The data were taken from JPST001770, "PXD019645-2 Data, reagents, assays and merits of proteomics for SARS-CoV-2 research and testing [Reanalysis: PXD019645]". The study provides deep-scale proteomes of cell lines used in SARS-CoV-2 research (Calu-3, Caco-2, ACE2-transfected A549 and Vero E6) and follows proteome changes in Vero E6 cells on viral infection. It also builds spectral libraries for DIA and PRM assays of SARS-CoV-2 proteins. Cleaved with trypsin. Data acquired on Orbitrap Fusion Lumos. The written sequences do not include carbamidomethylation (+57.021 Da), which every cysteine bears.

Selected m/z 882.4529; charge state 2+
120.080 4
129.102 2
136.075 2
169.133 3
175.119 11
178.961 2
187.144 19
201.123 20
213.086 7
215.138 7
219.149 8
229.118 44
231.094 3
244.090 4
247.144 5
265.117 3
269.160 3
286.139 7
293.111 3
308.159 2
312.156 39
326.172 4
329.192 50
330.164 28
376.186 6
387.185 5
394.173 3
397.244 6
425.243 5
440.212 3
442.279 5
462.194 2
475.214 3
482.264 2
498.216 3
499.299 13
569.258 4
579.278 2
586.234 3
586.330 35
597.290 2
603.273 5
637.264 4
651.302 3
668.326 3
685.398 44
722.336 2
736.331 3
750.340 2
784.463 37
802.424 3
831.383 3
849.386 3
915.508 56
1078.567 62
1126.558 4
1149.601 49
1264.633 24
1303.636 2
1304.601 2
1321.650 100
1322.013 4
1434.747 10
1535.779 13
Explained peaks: 175.119 [y1] | 329.192 [y3] | 442.279 [y4] | 499.299 [y5] | 586.330 [y6] | 685.398 [y7] | 784.463 [y8] | 915.508 [y9] | 1078.567 [y10] | 1149.601 [y11] | 1264.633 [y12] | 1321.650 [y13] | 1434.747 [y14] | 1535.779 [y15] | 229.118 [b2] | 330.164 [b3] | 849.386 [b8] | 1303.636 [y13-H2O] | 312.156 [b3-H2O] | 425.243 [b4-H2O] | 482.264 [b5-H2O] | 597.290 [b6-H2O] | 668.326 [b7-H2O] | 831.383 [b8-H2O] | 1304.601 [b13-H2O] | 201.123 [a2] | 187.144 [internal-TI-CO] | 215.138 [internal-TI] | 244.090 [internal-GDA] | 286.139 [internal-IGD] | 387.185 [internal-TIGD] | 136.075 [imm(Y)]
Sequence: VETIGDAYMVVSGLPGR
ID confidence: near certain
Modifications: none
Explained intensity: 86%
Bond coverage: 14 of 16
Residues the ladder does not order: V1-E2, P15-G16